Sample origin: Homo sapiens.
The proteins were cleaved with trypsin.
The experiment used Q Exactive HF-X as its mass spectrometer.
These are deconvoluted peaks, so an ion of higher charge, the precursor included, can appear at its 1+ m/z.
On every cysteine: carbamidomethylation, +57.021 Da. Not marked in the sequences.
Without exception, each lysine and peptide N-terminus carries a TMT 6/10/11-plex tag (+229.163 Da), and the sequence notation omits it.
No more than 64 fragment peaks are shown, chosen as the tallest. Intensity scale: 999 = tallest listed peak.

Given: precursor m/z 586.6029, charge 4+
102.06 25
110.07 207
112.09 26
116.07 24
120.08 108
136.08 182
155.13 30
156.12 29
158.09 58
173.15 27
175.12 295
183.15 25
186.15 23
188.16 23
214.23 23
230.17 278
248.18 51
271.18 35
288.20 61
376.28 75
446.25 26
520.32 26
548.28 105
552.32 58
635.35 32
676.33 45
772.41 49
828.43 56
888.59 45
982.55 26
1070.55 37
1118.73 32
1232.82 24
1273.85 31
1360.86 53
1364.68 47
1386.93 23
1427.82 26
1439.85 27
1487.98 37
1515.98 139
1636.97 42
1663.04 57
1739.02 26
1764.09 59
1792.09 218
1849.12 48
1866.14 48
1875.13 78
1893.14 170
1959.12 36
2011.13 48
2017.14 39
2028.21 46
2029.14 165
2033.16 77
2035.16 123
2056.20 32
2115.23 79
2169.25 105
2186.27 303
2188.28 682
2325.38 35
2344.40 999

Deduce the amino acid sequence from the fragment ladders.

The neutral mass is 2342.382 Da for the 4+ precursor at m/z 586.6029.

y ions read from the C-terminal end; the starting point is water plus a proton (19.018):
y1 175.12: +156.10 = R
y2 288.20: +113.08 = L/I
y4 552.32: +264.12 = tentatively T + Y, order unknown
y6 828.43: +276.11 = tentatively E + F, order unknown
y8 1070.55: +242.12 = tentatively E + L/I, or N + Q, order unknown
y9 1427.82: +357.27 = K(+229.16)
The last y ion falls 915.57 short of MH+, which corresponds to residues left unassigned

Start at 1.007 (a proton) and follow the b series from the N-terminus:
b2 446.25: +445.24 = tentatively D + T, or E + S, after taking off the terminal +229.16, order unknown
b(n) 1273.85: +827.60 = residues left unassigned
b(n) 1386.93: +113.08 = L/I
b(n) 1515.98: +129.05 = E
b(n) 1663.04: +147.06 = F
b(n) 1792.09: +129.05 = E
b(n) 1893.14: +101.05 = T
b(n) 2056.20: +163.06 = Y
Gap from the last b ion to MH+ - H2O: 269.18 = tentatively L/I + R, order unknown

Joining the ladders at b 446.25 and y 1427.82: 470.33 = tentatively K(+229.16) + L/I, order unknown

So far the sequence reads {445.24}{470.33}KLEFETYLR, with masses in place of the unread parts. Read L as L or I.

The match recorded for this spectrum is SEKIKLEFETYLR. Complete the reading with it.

- (tmt)-SE: calculated 445.238, observed 445.24
- K(tmt)I: calculated 470.342, observed 470.33
The whole peptide comes to 2342.382 Da, against 2342.382 measured.

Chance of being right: 99%
What each peak is:
175.12  y1
230.17  whole tag
1792.09  b9
136.08  imm. Y
1893.14  b10
1515.98  b7
120.08  imm. F
1875.13  b10-H2O
288.20  y2
1764.09  a9
158.09  y1-NH3
552.32  y4
1663.04  b8
828.43  y6
2028.21  a11
1487.98  a7
1070.55  y8
271.18  y2-NH3
2056.20  b11
1273.85  b5
112.09  imm. R-NH3
1427.82  y9
446.25  b2
102.06  imm. E
1386.93  b6